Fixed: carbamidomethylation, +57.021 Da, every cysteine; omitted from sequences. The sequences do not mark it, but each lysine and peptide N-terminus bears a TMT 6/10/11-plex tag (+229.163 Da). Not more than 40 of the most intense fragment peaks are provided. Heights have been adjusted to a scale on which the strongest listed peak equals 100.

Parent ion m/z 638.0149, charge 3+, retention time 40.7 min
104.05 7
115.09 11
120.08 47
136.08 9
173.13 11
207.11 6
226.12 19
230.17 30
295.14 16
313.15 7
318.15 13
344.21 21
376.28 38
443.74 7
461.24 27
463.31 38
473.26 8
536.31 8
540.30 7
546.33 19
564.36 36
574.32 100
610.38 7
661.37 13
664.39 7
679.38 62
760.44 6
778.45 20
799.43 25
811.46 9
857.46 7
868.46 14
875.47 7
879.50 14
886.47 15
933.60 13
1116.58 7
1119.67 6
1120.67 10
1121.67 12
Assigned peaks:
y1 376.28
y2 463.31
y3 564.36
y4 679.38
y5 778.45
y6 879.50
b2 461.24
b3 574.32
b5 799.43
b6 886.47
y4-H2O 661.37
y5-H2O 760.44
b6-H2O 868.46
b8-H2O 1116.58
a3 546.33
int PQ 226.12
int PQS-H2O 295.14
int PQS 313.15
Imm-F 120.08
whole tag 230.17
Leading candidate: ACIPQSFTVDTSK (prob. 0.99)
Elemental formula: C78[13C]8H140N18[15N]2O26S; Monoisotopic mass: 1911.0177 Da; Mass error: +2.7 ppm; Intensity explained: 75%; Bond coverage: 10 of 12; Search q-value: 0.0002; Precursor neutral mass: 1911.023 Da; Stretches of unproven order: A1-C2, P4-Q5

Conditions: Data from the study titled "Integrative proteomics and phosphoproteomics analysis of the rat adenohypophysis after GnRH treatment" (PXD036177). Derived from Rattus norvegicus. Sample conditions: material: adenohypophysis; multiplexed conditions: negative control and GnRH (gonadorelin) treated. The protease used was trypsin. Instrument = Q Exactive HF; fragmentation = HCD.